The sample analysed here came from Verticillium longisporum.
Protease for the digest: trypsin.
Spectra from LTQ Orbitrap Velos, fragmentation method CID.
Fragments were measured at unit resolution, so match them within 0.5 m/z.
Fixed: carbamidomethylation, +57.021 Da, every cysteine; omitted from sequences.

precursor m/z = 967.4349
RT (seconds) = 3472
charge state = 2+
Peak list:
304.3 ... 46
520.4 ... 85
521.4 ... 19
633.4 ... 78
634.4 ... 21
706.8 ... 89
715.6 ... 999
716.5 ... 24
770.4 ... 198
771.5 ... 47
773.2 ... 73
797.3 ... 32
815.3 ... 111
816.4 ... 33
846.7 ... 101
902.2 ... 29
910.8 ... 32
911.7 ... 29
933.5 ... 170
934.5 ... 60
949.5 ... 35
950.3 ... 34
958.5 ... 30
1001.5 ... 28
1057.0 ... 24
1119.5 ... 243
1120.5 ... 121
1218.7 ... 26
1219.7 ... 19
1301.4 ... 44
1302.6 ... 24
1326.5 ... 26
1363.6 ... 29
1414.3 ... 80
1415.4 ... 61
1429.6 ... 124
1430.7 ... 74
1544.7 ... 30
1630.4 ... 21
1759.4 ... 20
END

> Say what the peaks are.
304.3 is y2 | 520.4 is y4 | 521.4 is y4 13C | 633.4 is y5 | 634.4 is y5 13C | 706.8 is y11-H2O++ or y11-NH3++ | 715.6 is y11++ | 770.4 is y6 | 771.5 is y6 13C | 773.2 is y12++ | 797.3 is b7-H2O | 815.3 is b7 | 816.4 is b7 13C | 846.7 is y13++ | 933.5 is y7 | 934.5 is y7 13C | 958.5 is precursor-H2O++ | 1001.5 is b8 | 1119.5 is y8 | 1120.5 is y8 13C | 1218.7 is y9 | 1219.7 is y9 13C | 1429.6 is y11 | 1430.7 is y11 13C | 1544.7 is y12

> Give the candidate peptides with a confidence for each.
(+42.01)-AEFDPNVWYHISEER
Chance of being right: 0.99

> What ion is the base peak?
m/z: 715.6 | Ion: y11++ | Description: the last 11 residues (PNVWYHISEER), charge 2+